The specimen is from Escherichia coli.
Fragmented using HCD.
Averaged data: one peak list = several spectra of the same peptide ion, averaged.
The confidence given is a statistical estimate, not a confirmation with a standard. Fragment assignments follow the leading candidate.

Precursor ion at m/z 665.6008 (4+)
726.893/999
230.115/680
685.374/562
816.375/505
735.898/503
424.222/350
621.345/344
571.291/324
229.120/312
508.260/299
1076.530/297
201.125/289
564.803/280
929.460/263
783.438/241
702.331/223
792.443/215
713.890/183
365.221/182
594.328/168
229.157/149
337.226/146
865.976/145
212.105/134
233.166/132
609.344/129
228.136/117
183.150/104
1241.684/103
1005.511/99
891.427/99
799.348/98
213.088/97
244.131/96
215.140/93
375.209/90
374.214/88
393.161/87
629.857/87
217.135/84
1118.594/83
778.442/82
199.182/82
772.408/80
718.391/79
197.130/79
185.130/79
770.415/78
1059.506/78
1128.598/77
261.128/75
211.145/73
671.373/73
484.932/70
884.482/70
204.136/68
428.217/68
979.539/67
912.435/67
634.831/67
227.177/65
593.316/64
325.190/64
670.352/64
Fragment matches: 204.136 y2+ +GK; 424.222 y4+ +YG; 571.291 y5+ +F; 702.331 y6+ +M; 816.375 y7+ +N; 929.460 y8+ +L; 1076.530 y9+ +F; 185.130 b2+ +IA; 508.260 b9++; 1128.598 b10+ +I; 564.803 b10++; 1241.684 b11+ +L; 621.345 b11++; 685.374 b12++ +Q; 735.898 b13++ +T; 792.443 b14++ +L; 865.976 b15++ +F; 979.539 b17++ +LN; 1118.594 b19++ +MF; 244.131 y3-NH3+; 799.348 y7-NH3+; 912.435 y8-NH3+; 1059.506 y9-NH3+; 337.226 b4-H2O+; 726.893 b13-H2O++; 783.438 b14-H2O++; 197.130 internal TL-H2O; 199.182 internal IL-CO; 201.125 internal DI-CO; 212.105 internal QT-H2O; 215.140 internal TL; 227.177 internal IL; 228.136 internal LN; 229.120 internal DI; 230.115 internal QT; 375.209 internal FLN; 393.161 internal NMF
ID: IALGHHRDDILQTLFLNMFYGGK
Posterior probability: 0.99
Elemental formula: C122H187N33O32S; Calculated monoisotopic mass: 2658.3741 Da; Explained intensity: 77%; Cleavages seen: 13 of 22; Species: Escherichia coli; Order not fixed by the main ion series: I1-A2, L3-D9, Y20-G21, G22-K23